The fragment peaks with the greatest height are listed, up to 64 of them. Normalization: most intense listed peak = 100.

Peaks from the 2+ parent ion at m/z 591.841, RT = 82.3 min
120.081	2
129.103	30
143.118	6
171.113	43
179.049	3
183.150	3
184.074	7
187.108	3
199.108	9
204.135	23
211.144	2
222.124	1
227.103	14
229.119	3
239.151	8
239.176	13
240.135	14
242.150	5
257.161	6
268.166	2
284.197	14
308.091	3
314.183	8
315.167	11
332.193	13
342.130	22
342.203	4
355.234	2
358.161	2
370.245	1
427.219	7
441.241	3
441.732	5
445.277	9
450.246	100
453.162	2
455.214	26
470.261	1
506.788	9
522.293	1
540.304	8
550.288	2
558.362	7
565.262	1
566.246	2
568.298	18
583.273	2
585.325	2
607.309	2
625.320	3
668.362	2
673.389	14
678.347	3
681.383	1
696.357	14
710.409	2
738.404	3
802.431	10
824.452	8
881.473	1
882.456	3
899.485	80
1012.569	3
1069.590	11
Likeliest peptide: IGLPEDLIQKG (99%)
PTMs: none; Chemical formula: C53H91N13O17; Monoisotopic mass: 1181.6656 Da; Share of listed intensity explained: 81%; Backbone bonds with an ion: 9 of 10; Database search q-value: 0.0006; Protein match: Fatty acid-binding protein, liver (Fabp1, P12710); Protein's organism: Mus musculus; Stretches of unproven order: K10-G11
Labelled peaks: a2 (143.118), b2 (171.113), internal LP-CO (183.150), y2-NH3 (187.108), internal PE-CO (199.108), y2 (204.135), internal LP (211.144), internal PE (227.103), internal DL (229.119), internal IQ (242.150), internal QK (257.161), internal GLP (268.166), b3 (284.197), y3-H2O (314.183), y3-NH3 (315.167), y3 (332.193), internal PED (342.130), internal DLI (342.203), internal LIQ (355.234), internal EDL (358.161), internal IQK (370.245), y8-H2O^2+ (441.241), y8-NH3^2+ (441.732), y4 (445.277), y8^2+ (450.246), internal LPED (455.214), internal DLIQ (470.261), y9^2+ (506.788), y5 (558.362), internal PEDLI (568.298), b6-H2O (607.309), b6 (625.320), y6 (673.389), internal PEDLIQ (696.357), a7 (710.409), b7 (738.404), y7 (802.431), y8-H2O (881.473), y8-NH3 (882.456), y8 (899.485), y9 (1012.569), y10 (1069.590)

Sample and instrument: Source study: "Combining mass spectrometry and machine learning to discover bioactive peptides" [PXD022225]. The material is from Mus musculus. Digestion protocol: none (no protease). Ion dissociation was performed by HCD.